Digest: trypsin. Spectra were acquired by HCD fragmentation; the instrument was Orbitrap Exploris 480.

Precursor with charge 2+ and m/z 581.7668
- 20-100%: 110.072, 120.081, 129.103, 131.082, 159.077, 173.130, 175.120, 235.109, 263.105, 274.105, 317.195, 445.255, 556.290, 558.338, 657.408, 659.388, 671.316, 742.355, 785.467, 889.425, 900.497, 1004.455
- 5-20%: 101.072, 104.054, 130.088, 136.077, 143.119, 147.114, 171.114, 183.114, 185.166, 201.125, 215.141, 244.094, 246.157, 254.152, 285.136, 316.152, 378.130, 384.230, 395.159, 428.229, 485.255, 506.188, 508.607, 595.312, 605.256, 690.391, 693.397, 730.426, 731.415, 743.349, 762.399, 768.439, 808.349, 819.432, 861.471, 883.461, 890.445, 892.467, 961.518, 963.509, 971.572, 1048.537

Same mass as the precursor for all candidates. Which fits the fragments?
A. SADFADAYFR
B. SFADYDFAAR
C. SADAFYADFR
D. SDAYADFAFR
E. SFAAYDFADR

A, SADFADAYFR. Matched b and y ions: 9 for A, 5 for B, 6 for C, 3 for D and 2 for E.

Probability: 0.99
Matched peaks: 120.081 Imm-F | 131.082 a2 | 136.077 Imm-Y | 159.077 b2 | 175.120 y1 | 274.105 b3 | 485.255 y3 | 556.290 y4 | 671.316 y5 | 742.355 y6 | 889.425 y7 | 1004.455 y8
Likely co-fragmented peptide: DFDQVLQAAR (2+), giving 246.157 y2 | 263.105 b2 | 317.195 y3 | 378.130 b3 | 445.255 y4 | 506.188 b4 | 558.338 y5 | 605.256 b5 | 657.408 y6 | 785.467 y7 | 900.497 y8